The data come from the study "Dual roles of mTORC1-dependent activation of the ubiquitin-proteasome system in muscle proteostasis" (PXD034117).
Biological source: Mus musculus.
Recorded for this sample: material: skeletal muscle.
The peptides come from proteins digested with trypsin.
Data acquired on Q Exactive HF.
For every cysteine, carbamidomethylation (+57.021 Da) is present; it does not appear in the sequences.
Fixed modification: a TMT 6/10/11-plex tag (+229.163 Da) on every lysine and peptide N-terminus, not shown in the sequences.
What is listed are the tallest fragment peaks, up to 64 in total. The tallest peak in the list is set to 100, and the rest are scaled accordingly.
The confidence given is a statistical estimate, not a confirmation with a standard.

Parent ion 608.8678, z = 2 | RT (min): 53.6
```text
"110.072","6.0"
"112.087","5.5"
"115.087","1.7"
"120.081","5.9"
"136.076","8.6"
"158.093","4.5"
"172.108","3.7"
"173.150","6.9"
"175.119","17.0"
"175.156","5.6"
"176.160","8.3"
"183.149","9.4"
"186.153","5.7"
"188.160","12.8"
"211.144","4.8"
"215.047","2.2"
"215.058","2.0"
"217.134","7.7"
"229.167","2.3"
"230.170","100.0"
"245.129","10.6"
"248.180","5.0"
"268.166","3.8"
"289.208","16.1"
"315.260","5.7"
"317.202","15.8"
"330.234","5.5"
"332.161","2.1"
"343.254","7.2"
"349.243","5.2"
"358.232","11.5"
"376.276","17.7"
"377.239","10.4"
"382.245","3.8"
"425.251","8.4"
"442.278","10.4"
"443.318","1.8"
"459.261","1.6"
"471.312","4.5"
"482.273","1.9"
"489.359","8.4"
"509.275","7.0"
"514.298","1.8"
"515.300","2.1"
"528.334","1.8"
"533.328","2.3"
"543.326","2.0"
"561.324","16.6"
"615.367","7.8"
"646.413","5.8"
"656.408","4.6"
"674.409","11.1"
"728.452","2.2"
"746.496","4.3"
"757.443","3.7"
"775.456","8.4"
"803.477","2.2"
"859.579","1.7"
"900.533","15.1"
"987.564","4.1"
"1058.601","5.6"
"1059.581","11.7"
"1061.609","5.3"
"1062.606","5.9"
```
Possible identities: {"SPFITPIGR": "99%"}
Modified residues: only the fixed ones; Monoisotopic mass: 1215.7178 Da; Precursor mass error: +2.6 ppm; Share of listed intensity explained: 51%; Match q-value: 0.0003
Ion assignments: imm R-NH3 112.087 | imm F 120.081 | y1-NH3 158.093 | y1 175.119 | whole tag 230.170 | int(PIG) 268.166 | a1 289.208 | b1 317.202 | y4-NH3 425.251 | y4 442.278 | int(PFIT) 459.261 | a3 533.328 | y5 543.326 | b3 561.324 | a4 646.413 | y6 656.408 | b4 674.409 | b5-H2O 757.443 | b5 775.456 | y7 803.477 | y8 900.533